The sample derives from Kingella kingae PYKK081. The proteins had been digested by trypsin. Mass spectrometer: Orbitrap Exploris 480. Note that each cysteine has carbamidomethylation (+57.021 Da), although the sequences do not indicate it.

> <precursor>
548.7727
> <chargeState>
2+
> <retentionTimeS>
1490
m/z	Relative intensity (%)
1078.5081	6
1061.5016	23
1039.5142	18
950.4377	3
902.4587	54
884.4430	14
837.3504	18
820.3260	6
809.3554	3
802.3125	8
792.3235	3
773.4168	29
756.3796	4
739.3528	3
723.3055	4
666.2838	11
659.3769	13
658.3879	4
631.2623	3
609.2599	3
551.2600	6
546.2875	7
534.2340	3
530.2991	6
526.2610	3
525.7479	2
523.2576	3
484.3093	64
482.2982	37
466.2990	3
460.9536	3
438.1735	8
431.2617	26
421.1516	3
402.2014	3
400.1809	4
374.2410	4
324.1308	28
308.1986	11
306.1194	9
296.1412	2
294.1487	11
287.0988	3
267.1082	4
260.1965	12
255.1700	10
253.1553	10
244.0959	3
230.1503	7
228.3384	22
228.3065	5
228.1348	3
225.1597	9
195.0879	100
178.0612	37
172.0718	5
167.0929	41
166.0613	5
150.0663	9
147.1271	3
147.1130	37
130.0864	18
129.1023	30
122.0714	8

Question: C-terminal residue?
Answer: Residue: lysine (K).

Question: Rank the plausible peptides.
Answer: GHENLN[Deamidated]GNLK 99%

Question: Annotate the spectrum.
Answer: 147.1130 (y1 +K), 260.1965 (y2 +L), 374.2410 (y3 +N), 431.2617 (y4 +G), 546.2875 (y5 +N[Deamidated]), 659.3769 (y6 +L), 773.4168 (y7 +N), 902.4587 (y8 +E), 1039.5142 (y9 +H), 195.0879 (b2 +GH), 324.1308 (b3 +E), 438.1735 (b4 +N), 551.2600 (b5 +L), 666.2838 (b6 +N[Deamidated]), 723.3055 (b7 +G), 837.3504 (b8 +N), 950.4377 (b9 +L), 129.1023 (y1-H2O), 130.0864 (y1-NH3), 884.4430 (y8-H2O), 306.1194 (b3-H2O), 421.1516 (b4-NH3), 534.2340 (b5-NH3), 820.3260 (b8-NH3), 167.0929 (a2), 809.3554 (a8), 172.0718 (internal GN), 228.1348 (internal NL), 267.1082 (internal HE), 287.0988 (internal N[Deamidated]GN), 400.1809 (internal NLN[Deamidated]G)

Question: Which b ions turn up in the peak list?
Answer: b2, b3, b4, b5, b6, b7, b8 and b9.